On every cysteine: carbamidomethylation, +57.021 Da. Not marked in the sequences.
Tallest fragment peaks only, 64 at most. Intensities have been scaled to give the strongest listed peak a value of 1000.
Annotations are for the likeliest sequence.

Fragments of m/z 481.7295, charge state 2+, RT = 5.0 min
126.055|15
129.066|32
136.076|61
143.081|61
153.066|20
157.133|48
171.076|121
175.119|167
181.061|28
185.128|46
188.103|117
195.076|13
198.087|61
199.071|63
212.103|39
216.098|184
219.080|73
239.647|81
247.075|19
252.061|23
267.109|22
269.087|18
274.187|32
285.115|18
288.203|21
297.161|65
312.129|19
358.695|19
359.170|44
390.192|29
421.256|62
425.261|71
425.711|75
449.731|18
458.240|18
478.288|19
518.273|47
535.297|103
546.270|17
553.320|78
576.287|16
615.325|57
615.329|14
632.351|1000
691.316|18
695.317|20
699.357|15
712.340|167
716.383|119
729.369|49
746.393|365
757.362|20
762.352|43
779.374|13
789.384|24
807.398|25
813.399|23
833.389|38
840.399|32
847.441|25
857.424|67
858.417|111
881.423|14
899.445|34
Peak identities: 175.119 y1, 288.203 y2, 425.261 y3, 553.320 y4, 716.383 y5, 358.695 y5²⁺, 247.075 b2, 699.357 y5-NH3, 219.080 a2, 136.076 imm. Y
Candidate peptides:
1. DMYQHLR 0.99
PTMs: none | Molecular formula: C41H63N13O12S | Monoisotopic mass: 961.4440 Da | Intensity explained: 15% | Bond coverage: 5 of 6 | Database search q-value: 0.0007 | Measured neutral mass: 961.444 Da | Stretches of unproven order: D1-M2

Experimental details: The enzyme used for digestion was trypsin. Analysis was carried out on Orbitrap Fusion Lumos.